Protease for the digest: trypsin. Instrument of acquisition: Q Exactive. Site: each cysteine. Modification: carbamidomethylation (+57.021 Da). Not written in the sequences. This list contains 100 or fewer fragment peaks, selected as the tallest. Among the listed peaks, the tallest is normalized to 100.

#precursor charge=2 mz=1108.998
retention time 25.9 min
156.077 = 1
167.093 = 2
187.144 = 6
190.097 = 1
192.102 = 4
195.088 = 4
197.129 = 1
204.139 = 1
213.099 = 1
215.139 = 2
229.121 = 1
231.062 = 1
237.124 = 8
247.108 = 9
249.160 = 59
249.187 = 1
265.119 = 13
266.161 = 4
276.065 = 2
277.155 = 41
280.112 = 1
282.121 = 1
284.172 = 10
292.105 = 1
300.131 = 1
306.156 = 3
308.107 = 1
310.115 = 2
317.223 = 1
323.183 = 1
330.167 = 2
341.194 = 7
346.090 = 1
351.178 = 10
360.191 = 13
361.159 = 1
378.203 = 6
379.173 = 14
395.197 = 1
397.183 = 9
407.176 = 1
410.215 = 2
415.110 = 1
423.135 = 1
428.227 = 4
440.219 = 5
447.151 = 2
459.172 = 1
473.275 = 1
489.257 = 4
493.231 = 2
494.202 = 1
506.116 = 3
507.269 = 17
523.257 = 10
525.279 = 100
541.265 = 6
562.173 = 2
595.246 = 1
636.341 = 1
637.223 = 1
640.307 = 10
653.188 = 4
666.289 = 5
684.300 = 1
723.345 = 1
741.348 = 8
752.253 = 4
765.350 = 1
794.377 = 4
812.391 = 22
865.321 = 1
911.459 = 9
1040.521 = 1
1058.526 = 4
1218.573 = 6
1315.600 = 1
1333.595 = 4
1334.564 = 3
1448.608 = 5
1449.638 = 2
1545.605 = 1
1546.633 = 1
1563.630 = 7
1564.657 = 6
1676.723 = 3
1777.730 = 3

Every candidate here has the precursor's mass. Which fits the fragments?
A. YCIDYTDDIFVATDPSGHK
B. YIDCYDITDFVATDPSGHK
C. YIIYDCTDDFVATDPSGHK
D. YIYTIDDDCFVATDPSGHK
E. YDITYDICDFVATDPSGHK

Answer: D

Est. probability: 0.99
Fragment ions: 167.093 is internal GH-CO; 187.144 is internal TI-CO; 195.088 is internal GH; 197.129 is internal TI-H2O; 215.139 is internal TI; 229.121 is internal ID; 231.062 is internal DD; 237.124 is internal YT-CO; 247.108 is internal YT-H2O; 249.160 is a2+; 265.119 is internal YT; 266.161 is y2-H2O+; 276.065 is internal DC; 277.155 is b2+; 280.112 is internal CF-CO; 282.121 is internal SGH; 284.172 is y2+; 308.107 is internal CF; 323.183 is y3-H2O+; 330.167 is internal TID; 341.194 is y3+; 346.090 is internal DDD; 360.191 is internal IYT-H2O; 378.203 is internal IYT; 379.173 is internal PSGH; 407.176 is internal CFV; 410.215 is y4-H2O+; 423.135 is internal DCF; 428.227 is y4+; 440.219 is b3+; 459.172 is internal IDDD; 493.231 is internal YTID; 506.116 is internal DDDC; 507.269 is y5-H2O+; 523.257 is b4-H2O+; 525.279 is y5+; 541.265 is b4+; 636.341 is b5-H2O+; 640.307 is y6+; 723.345 is y7-H2O+; 741.348 is y7+; 794.377 is y8-H2O+; 812.391 is y8+; 911.459 is y9+; 1040.521 is y10-H2O+; 1058.526 is y10+; 1218.573 is y11+; 1333.595 is y12+; 1448.608 is y13+; 1546.633 is y14-NH3+; 1563.630 is y14+; 1676.723 is y15+